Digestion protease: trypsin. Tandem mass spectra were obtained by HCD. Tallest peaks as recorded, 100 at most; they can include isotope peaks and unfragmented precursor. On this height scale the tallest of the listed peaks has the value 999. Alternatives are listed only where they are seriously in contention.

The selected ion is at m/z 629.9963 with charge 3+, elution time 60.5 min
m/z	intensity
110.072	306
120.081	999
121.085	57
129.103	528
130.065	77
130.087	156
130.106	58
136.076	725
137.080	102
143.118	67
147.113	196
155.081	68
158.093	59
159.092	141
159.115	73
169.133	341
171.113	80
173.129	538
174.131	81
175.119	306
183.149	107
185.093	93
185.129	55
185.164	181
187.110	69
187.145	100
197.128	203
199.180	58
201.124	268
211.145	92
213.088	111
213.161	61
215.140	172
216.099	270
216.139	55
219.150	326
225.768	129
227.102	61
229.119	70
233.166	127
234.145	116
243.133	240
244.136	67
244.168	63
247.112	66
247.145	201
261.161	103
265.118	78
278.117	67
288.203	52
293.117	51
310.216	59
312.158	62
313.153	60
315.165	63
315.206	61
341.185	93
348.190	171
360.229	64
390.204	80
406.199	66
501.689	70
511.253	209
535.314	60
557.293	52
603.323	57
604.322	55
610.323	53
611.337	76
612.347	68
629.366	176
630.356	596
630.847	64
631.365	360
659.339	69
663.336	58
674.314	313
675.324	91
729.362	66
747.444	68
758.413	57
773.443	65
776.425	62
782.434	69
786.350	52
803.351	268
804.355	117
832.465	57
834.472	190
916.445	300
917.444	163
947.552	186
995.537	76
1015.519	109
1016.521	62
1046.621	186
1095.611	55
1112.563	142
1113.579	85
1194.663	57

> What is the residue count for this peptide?
A total of 16 residues.

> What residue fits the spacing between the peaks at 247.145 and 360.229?
That is a gap of 113.084, so it matches leucine or isoleucine (L/I) (residue mass 113.084).

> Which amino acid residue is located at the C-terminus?
It is lysine (K).

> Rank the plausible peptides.
VFLESSLPVIEYYNSK, probability 99%

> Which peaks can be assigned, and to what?
120.08 [F immonium], 121.09 [F immonium 13C], 129.10 [y1-H2O], 130.09 [y1-NH3], 130.11 [y1-H2O 13C], 136.08 [Y immonium], 137.08 [Y immonium 13C], 147.11 [y1], 216.14 [y2-H2O], 219.15 [a2], 234.15 [y2], 247.15 [b2], 310.22 [LPV internal], 348.19 [y3], 360.23 [b3], 390.20 [FLE internal], 406.20 [IEY internal], 511.25 [y4], 663.34 [b6], 674.31 [y5], 758.41 [b7-H2O], 776.43 [b7], 803.35 [y6], 804.36 [y6 13C], 916.45 [y7], 917.44 [y7 13C], 1015.52 [y8], 1016.52 [y8 13C], 1112.56 [y9]